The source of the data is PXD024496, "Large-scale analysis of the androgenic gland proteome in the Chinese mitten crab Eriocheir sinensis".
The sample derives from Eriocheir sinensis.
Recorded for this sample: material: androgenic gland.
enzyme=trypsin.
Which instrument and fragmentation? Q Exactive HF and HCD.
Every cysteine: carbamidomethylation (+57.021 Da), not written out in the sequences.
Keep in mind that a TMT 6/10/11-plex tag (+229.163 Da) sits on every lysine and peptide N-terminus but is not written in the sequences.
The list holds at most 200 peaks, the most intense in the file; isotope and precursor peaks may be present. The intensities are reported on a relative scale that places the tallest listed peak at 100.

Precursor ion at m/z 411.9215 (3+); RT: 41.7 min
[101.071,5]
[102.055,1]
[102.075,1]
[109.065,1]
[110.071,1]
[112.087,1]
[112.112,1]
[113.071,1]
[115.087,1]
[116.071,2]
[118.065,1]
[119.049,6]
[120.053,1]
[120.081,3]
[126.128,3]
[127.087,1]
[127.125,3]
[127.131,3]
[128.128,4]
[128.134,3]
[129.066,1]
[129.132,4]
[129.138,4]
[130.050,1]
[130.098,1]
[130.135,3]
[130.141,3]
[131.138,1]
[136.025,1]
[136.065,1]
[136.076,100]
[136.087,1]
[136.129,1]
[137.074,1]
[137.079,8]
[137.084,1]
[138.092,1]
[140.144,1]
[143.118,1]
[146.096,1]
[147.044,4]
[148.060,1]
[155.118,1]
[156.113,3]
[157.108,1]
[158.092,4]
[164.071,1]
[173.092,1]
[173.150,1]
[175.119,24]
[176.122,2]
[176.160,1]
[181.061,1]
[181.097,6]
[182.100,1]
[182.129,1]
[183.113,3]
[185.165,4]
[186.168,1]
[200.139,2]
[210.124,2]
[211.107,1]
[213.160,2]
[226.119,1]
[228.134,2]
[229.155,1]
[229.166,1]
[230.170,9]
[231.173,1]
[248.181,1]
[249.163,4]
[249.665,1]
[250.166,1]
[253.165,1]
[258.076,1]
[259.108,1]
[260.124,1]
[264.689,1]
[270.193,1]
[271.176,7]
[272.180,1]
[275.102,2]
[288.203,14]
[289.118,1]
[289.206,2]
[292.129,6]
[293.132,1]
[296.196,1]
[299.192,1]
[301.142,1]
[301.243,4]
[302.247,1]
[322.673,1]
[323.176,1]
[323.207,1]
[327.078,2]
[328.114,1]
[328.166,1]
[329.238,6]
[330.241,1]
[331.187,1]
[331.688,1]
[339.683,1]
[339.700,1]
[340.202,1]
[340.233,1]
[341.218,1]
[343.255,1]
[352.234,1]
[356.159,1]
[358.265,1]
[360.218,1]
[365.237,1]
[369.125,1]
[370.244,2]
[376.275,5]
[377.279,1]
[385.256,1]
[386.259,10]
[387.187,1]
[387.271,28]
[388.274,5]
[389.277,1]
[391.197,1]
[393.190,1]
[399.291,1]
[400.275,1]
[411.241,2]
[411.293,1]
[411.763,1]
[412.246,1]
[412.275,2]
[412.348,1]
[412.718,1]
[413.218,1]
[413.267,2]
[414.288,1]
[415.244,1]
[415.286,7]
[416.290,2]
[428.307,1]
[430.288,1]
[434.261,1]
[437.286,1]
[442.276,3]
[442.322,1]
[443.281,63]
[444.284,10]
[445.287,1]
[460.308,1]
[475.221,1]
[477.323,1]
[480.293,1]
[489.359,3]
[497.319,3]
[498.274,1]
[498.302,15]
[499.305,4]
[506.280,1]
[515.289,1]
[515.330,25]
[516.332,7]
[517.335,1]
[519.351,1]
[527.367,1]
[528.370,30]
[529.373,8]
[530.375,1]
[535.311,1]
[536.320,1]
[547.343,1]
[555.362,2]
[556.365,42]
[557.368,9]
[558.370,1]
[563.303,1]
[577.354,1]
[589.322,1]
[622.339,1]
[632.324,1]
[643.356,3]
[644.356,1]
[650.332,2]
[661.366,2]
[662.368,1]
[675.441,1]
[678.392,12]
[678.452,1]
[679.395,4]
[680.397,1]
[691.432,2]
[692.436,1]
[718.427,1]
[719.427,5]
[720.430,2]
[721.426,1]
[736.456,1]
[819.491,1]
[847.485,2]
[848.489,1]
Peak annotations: imm. Q = 101.071, imm. Q 13C = 102.075, imm. R-NH3 = 112.087, tag reporter = 126.128, tag reporter = 127.125, tag reporter = 127.131, tag reporter = 128.128, tag reporter = 128.134, tag reporter = 129.132, tag reporter = 129.138, tag reporter = 130.135, tag reporter = 130.141, tag reporter = 131.138, imm. Y = 136.076, y1-H2O+ = 157.108, y1-NH3+ = 158.092, y1+ = 175.119, y1+ 13C = 176.122, VI-CO internal = 185.165, VI-CO internal 13C = 186.168, QV-CO internal = 200.139, VI internal = 213.160, QV internal = 228.134, cleaved tag = 230.170, cleaved tag 13C = 231.173, y2-H2O+ = 270.193, y2-NH3+ = 271.176, y2-NH3+ 13C = 272.180, y2+ = 288.203, y2+ 13C = 289.206, YQ internal = 292.129, YQ internal 13C = 293.132, a1+ = 301.243, a1+ 13C = 302.247, b1+ = 329.238, b1+ 13C = 330.241, y5-NH3++ = 331.187, y5-NH3++ 13C = 331.688, y5++ = 339.700, y5++ 13C = 340.202, QVI internal = 341.218, a2+ = 358.265, y3-NH3+ = 370.244, b2+ = 386.259, y3+ = 387.271, y3+ 13C = 388.274, y3+ 13C2 = 389.277, YQV internal = 391.197, a3+ = 415.286, a3+ 13C = 416.290, b3+ = 443.281, b3+ 13C = 444.284, b3+ 13C2 = 445.287, y4-H2O+ = 497.319, y4-NH3+ = 498.302, y4-NH3+ 13C = 499.305, y4+ = 515.330, y4+ 13C = 516.332, y4+ 13C2 = 517.335, a4+ = 528.370, a4+ 13C = 529.373, a4+ 13C2 = 530.375, b4+ = 556.365, b4+ 13C = 557.368, b4+ 13C2 = 558.370, y5-NH3+ = 661.366, y5-NH3+ 13C = 662.368, y5+ = 678.392, y5+ 13C = 679.395, y5+ 13C2 = 680.397, a5+ = 691.432, a5+ 13C = 692.436, b5+ = 719.427, b5+ 13C = 720.430, a6+ = 819.491, b6+ = 847.485, b6+ 13C = 848.489
Peptide call: VGGIYQVIR, 0.99
Molecular formula: C54[13C]4H97N14[15N]O14
Calculated mass: 1232.7444 Da
Matched intensity: 82%
Cleavages seen: 8 of 8
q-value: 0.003
Precursor neutral mass: 1232.743 Da